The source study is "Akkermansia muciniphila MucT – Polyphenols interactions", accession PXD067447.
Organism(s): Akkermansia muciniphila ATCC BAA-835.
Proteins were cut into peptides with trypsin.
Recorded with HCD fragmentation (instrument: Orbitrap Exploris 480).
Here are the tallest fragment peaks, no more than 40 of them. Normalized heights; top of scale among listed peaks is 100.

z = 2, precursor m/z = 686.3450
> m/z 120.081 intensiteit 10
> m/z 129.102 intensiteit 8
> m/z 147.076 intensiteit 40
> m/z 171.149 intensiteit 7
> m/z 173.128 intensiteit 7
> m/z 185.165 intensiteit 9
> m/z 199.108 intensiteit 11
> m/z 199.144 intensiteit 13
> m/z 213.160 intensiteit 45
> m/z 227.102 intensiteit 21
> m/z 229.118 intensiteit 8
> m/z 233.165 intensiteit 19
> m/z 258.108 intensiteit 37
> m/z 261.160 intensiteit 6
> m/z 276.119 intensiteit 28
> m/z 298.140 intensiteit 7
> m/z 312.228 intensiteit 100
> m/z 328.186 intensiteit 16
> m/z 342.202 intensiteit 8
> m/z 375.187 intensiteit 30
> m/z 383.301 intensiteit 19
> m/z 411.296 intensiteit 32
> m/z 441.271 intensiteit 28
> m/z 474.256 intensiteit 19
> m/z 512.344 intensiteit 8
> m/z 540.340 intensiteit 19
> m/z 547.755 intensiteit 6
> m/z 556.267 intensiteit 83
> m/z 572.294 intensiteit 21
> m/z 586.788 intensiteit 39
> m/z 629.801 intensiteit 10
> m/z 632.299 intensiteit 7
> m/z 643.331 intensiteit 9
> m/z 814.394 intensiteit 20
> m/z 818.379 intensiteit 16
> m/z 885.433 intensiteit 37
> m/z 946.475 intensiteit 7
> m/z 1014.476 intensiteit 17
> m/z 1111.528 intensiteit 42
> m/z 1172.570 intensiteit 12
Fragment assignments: 572.294 y4 | 643.331 y5 +A | 814.394 y7 +GN | 885.433 y8 +A | 1014.476 y9 +E | 1111.528 y10 +P | 556.267 y10++ | 629.801 y11++ +F | 261.160 b2 +IF | 547.755 y10-NH3++ | 233.165 a2 | 258.108 internal EAG | 298.140 internal PEA | 120.081 immonium F
First choice: IFPEAGNAPHYR (secure)
Molecular formula: C63H90N18O17; Calculated monoisotopic mass: 1370.6731 Da; Intensity explained: 37%; Species: Akkermansia muciniphila; Measured neutral mass: 1370.675 Da